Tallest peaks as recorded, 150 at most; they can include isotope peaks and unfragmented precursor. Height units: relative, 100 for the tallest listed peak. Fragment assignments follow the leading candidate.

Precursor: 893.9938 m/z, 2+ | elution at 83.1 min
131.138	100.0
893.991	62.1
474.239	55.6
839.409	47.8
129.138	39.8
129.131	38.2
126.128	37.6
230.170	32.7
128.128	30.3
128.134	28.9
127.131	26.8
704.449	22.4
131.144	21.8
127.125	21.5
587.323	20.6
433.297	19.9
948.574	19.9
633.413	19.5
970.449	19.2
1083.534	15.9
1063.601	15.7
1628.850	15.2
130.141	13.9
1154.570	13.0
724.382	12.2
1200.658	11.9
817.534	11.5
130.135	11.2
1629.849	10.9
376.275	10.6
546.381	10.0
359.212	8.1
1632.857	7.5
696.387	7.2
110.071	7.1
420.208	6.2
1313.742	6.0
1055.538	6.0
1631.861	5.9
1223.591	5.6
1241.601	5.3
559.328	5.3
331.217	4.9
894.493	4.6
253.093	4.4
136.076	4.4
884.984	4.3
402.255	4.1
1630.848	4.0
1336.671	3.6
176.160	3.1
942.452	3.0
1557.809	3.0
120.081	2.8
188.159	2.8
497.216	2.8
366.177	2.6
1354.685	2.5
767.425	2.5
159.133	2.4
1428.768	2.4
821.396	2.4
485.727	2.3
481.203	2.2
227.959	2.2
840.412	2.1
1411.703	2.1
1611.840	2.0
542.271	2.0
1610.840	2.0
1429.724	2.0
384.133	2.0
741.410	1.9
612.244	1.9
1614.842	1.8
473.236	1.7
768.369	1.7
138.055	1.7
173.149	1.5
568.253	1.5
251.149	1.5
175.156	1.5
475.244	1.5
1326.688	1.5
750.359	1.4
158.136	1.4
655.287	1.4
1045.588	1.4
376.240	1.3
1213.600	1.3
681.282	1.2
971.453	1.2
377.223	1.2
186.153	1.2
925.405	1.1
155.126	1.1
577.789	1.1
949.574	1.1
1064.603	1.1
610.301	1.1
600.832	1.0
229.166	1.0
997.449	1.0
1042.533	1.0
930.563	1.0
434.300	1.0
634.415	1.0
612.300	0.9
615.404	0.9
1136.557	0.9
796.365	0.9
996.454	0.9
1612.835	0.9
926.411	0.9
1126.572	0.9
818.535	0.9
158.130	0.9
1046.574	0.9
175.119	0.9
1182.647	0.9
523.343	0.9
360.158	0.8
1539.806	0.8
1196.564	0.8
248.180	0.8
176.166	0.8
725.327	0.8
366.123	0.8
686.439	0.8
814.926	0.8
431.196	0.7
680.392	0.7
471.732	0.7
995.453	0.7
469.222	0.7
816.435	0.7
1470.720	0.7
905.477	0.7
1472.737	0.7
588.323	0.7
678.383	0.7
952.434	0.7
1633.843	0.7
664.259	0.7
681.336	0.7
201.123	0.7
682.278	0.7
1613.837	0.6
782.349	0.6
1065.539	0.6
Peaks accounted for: y1 +K(tmt) at 376.275 | y2 +G at 433.297 | y3 +L at 546.381 | y4 +S at 633.413 | y5 +A at 704.449 | y6 +L at 817.534 | y7 +M at 948.574 | y8 +D at 1063.601 | y9 +H at 1200.658 | y9(2+) at 600.832 | y10 +L at 1313.742 | y11 +D at 1428.768 | b1 +(tmt)-E at 359.212 | b2 +D at 474.239 | b3 +L at 587.323 | b4 +H at 724.382 | b5 +D at 839.409 | b6 +M at 970.449 | b6(2+) at 485.727 | b7 +L at 1083.534 | b7(2+) at 542.271 | b8 +A at 1154.570 | b8(2+) at 577.789 | b9 +S at 1241.601 | b10 +L at 1354.685 | b11 +G at 1411.703 | y4-H2O at 615.404 | y5-H2O at 686.439 | y7-H2O at 930.563 | y8-H2O at 1045.588 | y8-NH3 at 1046.574 | y9-H2O at 1182.647 | b5-H2O at 821.396 | b6-H2O at 952.434 | b8-H2O at 1136.557 | b9-H2O at 1223.591 | b9-H2O(2+) at 612.300 | b10-H2O at 1336.671 | a1 at 331.217 | a3 at 559.328 | a4 at 696.387 | a6 at 942.452 | a7 at 1055.538 | a8 at 1126.572 | a9 at 1213.600 | a10 at 1326.688 | prec-H2O(2+) at 884.984 | prec(2+) at 893.991 | internal-SL at 201.123 | internal-LH at 251.149 | internal-HD at 253.093 | internal-DML at 360.158 | internal-DLH at 366.177 | internal-HDM at 384.133 | internal-DMLA at 431.196 | internal-DLHD at 481.203 | internal-LHDM at 497.216 | imm. H at 110.071 | whole tag at 230.170 | reporter at 126.128 | reporter at 127.125 | reporter at 127.131 | reporter at 128.128 | reporter at 128.134 | reporter at 129.131 | reporter at 129.138 | reporter at 130.135 | reporter at 130.141 | reporter at 131.138 | reporter at 131.144 | y2 isotope at 434.300 | b2 isotope at 475.244 | b3 isotope at 588.323 | y4 isotope at 634.415 | y6 isotope at 818.535 | b5 isotope at 840.412 | prec(2+) isotope at 894.493 | y7 isotope at 949.574 | b6 isotope at 971.453 | y8 isotope at 1064.603
Best match: (tmt)-EDLHDMLASLGK(tmt) [99%]
Mods: a TMT 6/10/11-plex tag on the N-terminus and a TMT 6/10/11-plex tag on K12 | Molecular formula: C72[13C]8H133N17[15N]2O24S | Theoretical neutral mass: 1785.9701 Da | Error: +1.7 ppm | Protein: Myosin regulatory light chain sqh (sqh, P40423) | Protein's organism: Drosophila melanogaster | Stretches of unproven order: none

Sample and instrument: Sampled organism(s): Drosophila melanogaster. Sample conditions: material: embryos; time: 18-24 h after egg laying; extract: anti-HA immunoprecipitation; mixed conditions: BRWD3-HA IP and Oregon-R control IP, 3 replicates each. Proteins were proteolysed with trypsin. The measurements used Orbitrap Fusion as the mass spectrometer and HCD for fragmentation.